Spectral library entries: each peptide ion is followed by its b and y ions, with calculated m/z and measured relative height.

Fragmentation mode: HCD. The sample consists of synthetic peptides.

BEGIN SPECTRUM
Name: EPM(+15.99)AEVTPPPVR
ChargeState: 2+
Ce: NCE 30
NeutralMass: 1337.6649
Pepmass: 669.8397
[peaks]
175.119 → 4 <y1>
371.240 → 5 <y3>
445.175 → 2 <b4>
468.293 → 11 <y4>
565.346 → 100 <y5>
605.318 → 5 <y11^2>
666.393 → 64 <y6>
765.462 → 51 <y7>
894.504 → 27 <y8>
965.541 → 17 <y9>
1112.577 → 4 <y10>
END SPECTRUM

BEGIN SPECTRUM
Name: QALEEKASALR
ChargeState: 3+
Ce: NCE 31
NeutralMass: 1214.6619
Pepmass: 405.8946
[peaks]
175.119 → 36 <y1>
200.103 → 4 <b2>
223.640 → 1 <y4^2>
288.203 → 11 <y2>
313.187 → 2 <b3>
323.206 → 14 <y6^2>
359.240 → 21 <y3>
387.727 → 9 <y7^2>
446.272 → 84 <y4>
452.248 → 14 <y8^2>
508.790 → 14 <y9^2>
517.309 → 100 <y5>
544.309 → 5 <y10^2>
645.404 → 21 <y6>
774.447 → 13 <y7>
903.489 → 7 <y8>
END SPECTRUM

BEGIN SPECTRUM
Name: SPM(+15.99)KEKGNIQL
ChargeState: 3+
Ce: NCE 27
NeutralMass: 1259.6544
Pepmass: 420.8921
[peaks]
132.102 → 50 <y1>
185.092 → 9 <b2>
260.160 → 2 <y2>
332.127 → 1 <b3>
444.716 → 67 <b8^2>
460.222 → 3 <b4>
501.258 → 100 <b9^2>
565.287 → 18 <b10^2>
589.265 → 3 <b5>
717.360 → 2 <b6>
774.381 → 1 <b7>
888.424 → 4 <b8>
1001.508 → 1 <b9>
END SPECTRUM

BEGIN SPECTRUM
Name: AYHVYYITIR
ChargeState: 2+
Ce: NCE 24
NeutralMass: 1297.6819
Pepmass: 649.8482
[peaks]
175.119 → 3 <y1>
235.108 → 2 <b2>
372.167 → 47 <b3>
389.251 → 5 <y3>
471.235 → 25 <b4>
502.335 → 5 <y4>
532.798 → 100 <y8^2>
614.330 → 10 <y9^2>
634.298 → 8 <b5>
665.398 → 15 <y5>
797.362 → 3 <b6>
828.461 → 55 <y6>
910.446 → 2 <b7>
927.530 → 37 <y7>
1064.589 → 7 <y8>
END SPECTRUM

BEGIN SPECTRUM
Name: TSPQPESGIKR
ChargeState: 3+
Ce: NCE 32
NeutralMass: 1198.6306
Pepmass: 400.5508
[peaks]
175.119 → 18 <y1>
189.087 → 20 <b2>
237.163 → 2 <y4^2>
280.679 → 15 <y5^2>
303.214 → 9 <y2>
345.201 → 2 <y6^2>
393.727 → 69 <y7^2>
416.298 → 4 <y3>
473.319 → 10 <y4>
506.283 → 3 <y9^2>
560.352 → 39 <y5>
689.394 → 21 <y6>
786.447 → 100 <y7>
914.505 → 3 <y8>
END SPECTRUM

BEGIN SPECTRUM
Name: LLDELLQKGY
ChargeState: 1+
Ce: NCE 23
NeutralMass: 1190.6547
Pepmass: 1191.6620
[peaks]
367.198 → 8 <y3>
471.245 → 10 <b4>
495.256 → 24 <y4>
584.329 → 24 <b5>
608.340 → 16 <y5>
697.413 → 39 <b6>
721.424 → 6 <y6>
825.472 → 78 <b7>
850.467 → 18 <y7>
953.567 → 100 <b8>
965.494 → 10 <y8>
1010.588 → 53 <b9>
END SPECTRUM

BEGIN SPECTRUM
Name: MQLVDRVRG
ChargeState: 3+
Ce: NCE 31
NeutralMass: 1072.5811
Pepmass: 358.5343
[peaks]
232.140 → 4 <y2>
244.159 → 44 <y4^2>
260.106 → 7 <b2>
301.672 → 8 <y5^2>
331.209 → 8 <y3>
351.206 → 23 <y6^2>
407.748 → 100 <y7^2>
471.778 → 82 <y8^2>
487.310 → 4 <y4>
602.337 → 2 <y5>
701.405 → 2 <y6>
END SPECTRUM

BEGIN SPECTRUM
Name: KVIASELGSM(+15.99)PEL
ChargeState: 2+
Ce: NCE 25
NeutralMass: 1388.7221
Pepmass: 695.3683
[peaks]
228.171 → 2 <b2>
261.145 → 2 <y2>
341.255 → 8 <b3>
358.197 → 100 <y3>
412.292 → 5 <b4>
499.324 → 4 <b5>
505.233 → 5 <y4>
516.773 → 3 <b10^2>
565.300 → 1 <b11^2>
628.366 → 5 <b6>
629.821 → 9 <b12^2>
649.286 → 4 <y6>
741.451 → 11 <b7>
762.370 → 4 <y7>
798.472 → 3 <b8>
885.504 → 6 <b9>
891.413 → 1 <y8>
978.445 → 1 <y9>
1032.539 → 45 <b10>
1049.482 → 2 <y10>
END SPECTRUM

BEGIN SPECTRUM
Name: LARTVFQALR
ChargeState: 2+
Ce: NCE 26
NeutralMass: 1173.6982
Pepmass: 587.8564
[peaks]
175.119 → 100 <y1>
271.176 → 17 <b5^2>
341.230 → 33 <b3>
634.367 → 17 <y5>
834.483 → 33 <y7>
887.510 → 17 <b8>
1000.594 → 50 <b9>
END SPECTRUM

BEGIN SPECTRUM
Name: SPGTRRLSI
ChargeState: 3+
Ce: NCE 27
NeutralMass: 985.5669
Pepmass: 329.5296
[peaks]
132.102 → 2 <y1>
185.092 → 2 <b2>
219.134 → 2 <y2>
373.238 → 4 <y6^2>
384.727 → 5 <b7^2>
401.748 → 100 <y7^2>
450.275 → 97 <y8^2>
END SPECTRUM

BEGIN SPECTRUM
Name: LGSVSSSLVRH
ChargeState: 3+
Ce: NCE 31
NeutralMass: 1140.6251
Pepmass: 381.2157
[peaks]
156.077 → 43 <y1>
171.113 → 18 <b2>
258.145 → 4 <b3>
262.669 → 3 <y4^2>
306.185 → 7 <y5^2>
312.178 → 16 <y2>
349.701 → 8 <y6^2>
393.217 → 21 <y7^2>
411.246 → 30 <y3>
442.751 → 4 <y8^2>
486.267 → 3 <y9^2>
514.778 → 7 <y10^2>
524.330 → 22 <y4>
611.362 → 37 <y5>
698.394 → 42 <y6>
785.426 → 100 <y7>
884.495 → 5 <y8>
END SPECTRUM